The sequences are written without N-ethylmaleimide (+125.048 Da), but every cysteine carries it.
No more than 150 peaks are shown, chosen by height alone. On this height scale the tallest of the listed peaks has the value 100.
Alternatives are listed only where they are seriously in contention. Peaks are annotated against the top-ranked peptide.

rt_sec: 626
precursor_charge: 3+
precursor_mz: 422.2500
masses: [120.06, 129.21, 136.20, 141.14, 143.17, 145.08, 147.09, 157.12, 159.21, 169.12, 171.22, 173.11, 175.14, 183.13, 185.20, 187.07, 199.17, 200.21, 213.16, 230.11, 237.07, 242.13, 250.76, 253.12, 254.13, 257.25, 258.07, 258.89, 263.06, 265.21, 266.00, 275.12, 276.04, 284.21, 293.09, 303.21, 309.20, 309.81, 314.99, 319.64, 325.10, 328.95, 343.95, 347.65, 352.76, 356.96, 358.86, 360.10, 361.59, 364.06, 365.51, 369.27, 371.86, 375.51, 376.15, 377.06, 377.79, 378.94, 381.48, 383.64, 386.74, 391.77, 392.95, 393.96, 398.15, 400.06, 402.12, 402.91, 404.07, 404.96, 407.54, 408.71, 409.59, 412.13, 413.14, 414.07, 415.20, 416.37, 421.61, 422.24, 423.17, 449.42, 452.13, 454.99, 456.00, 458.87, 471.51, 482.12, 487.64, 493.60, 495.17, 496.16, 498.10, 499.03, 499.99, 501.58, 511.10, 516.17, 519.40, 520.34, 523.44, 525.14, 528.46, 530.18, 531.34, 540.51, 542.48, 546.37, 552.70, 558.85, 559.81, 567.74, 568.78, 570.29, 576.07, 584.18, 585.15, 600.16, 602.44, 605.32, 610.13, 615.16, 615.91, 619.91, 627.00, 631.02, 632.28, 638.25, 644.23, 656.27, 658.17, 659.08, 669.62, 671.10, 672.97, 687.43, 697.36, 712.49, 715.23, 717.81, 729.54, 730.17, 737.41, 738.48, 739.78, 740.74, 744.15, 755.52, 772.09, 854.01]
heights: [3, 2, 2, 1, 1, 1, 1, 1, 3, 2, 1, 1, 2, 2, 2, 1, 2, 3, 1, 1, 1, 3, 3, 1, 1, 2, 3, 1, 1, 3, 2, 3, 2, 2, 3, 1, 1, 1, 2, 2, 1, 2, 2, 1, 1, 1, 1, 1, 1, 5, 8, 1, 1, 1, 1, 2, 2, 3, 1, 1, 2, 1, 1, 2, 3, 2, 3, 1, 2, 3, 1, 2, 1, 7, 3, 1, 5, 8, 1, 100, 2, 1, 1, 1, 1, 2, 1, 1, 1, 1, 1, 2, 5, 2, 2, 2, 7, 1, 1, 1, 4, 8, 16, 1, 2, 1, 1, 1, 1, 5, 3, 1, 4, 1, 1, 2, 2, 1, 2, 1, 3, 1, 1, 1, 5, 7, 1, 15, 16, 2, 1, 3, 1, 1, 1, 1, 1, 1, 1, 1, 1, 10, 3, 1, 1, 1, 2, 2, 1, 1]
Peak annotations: {"147.09": "y1", "284.21": "y2", "638.25": "y5", "257.25": "b2", "755.52": "b6", "416.37": "precursor-H2O 3+"}
Proposed sequence: QQEIKQILHK
Reliability: 98%
Alternatives: nothing close
Mods: none
Elemental formula: C56H97N17O16
Matched intensity: 7%
Cleavages seen: 5 of 9
Measured neutral mass: 1263.728 Da

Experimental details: The digest was prepared with trypsin. Measured on Orbitrap Fusion Lumos (HCD). Low-resolution MS/MS; allow 0.5 m/z on fragment masses.